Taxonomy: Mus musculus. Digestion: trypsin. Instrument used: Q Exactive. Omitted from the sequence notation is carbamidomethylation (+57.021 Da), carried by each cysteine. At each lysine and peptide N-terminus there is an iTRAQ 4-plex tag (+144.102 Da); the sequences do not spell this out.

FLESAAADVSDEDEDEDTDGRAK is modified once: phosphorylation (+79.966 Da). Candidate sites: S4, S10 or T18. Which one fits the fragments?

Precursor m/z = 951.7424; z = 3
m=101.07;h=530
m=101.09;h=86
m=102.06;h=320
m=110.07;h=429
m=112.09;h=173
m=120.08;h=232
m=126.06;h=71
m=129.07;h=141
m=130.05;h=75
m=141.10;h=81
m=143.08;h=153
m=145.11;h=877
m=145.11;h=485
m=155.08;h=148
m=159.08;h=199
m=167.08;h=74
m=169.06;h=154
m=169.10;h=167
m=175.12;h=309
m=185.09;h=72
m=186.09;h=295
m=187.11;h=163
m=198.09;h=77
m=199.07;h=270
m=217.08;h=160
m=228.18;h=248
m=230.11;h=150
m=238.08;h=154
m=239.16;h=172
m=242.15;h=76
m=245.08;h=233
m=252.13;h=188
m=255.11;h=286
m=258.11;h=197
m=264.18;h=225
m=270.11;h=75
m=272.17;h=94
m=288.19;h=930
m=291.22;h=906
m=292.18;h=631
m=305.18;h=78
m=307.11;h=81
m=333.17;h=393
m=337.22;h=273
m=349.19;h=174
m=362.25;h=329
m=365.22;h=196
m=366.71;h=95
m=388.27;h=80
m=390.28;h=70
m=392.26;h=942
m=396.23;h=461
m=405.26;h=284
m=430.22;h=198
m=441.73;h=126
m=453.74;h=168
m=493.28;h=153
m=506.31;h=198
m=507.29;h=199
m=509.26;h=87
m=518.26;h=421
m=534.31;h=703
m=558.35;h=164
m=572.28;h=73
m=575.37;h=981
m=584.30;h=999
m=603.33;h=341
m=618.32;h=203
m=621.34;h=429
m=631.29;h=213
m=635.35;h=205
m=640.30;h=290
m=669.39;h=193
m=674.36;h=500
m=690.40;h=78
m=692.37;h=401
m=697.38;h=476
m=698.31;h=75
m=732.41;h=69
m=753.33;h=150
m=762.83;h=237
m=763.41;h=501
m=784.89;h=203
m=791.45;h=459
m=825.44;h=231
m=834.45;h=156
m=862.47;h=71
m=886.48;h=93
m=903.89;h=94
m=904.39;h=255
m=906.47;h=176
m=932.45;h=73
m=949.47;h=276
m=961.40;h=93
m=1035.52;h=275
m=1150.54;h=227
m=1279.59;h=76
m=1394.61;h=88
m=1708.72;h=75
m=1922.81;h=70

Evidence: b4 at 621.34, b5 at 692.37 and b6 at 763.41. Fits S10. Does not fit S4. The evidence from y6(2+) at 396.23, y8(2+) at 518.26 and y6 at 791.45 fits S10 and not T18. S10 is the site: FLESAAADVS[Phospho]DEDEDEDTDGRAK.

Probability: 99%
Labelled peaks: 102.06 = E immonium, 112.09 = R-NH3 immonium, 120.08 = F immonium, 143.08 = internal AA, 145.11 = tag ion, 159.08 = internal SA, 199.07 = internal ES-H2O, 217.08 = internal ES, 230.11 = internal SAA, 245.08 = internal DE, 258.11 = internal AAD, 264.18 = a1, 288.19 = y4(2+), 291.22 = y1, 292.18 = b1, 362.25 = y2, 396.23 = y6(2+), 405.26 = b2, 453.74 = y7(2+), 506.31 = a3, 509.26 = y8-H2O(2+), 518.26 = y8(2+), 534.31 = b3, 558.35 = y4-NH3, 575.37 = y4, 603.33 = b4-H2O, 621.34 = b4, 631.29 = y10-H2O(2+), 640.30 = y10(2+), 674.36 = b5-H2O, 690.40 = y5, 692.37 = b5, 753.33 = y12-H2O(2+), 763.41 = b6, 791.45 = y6, 834.45 = b7, 903.89 = y15-H3PO4(2+), 906.47 = y7, 949.47 = b8, 961.40 = y16-H3PO4(2+), 1035.52 = y8, 1150.54 = y9, 1279.59 = y10, 1394.61 = y11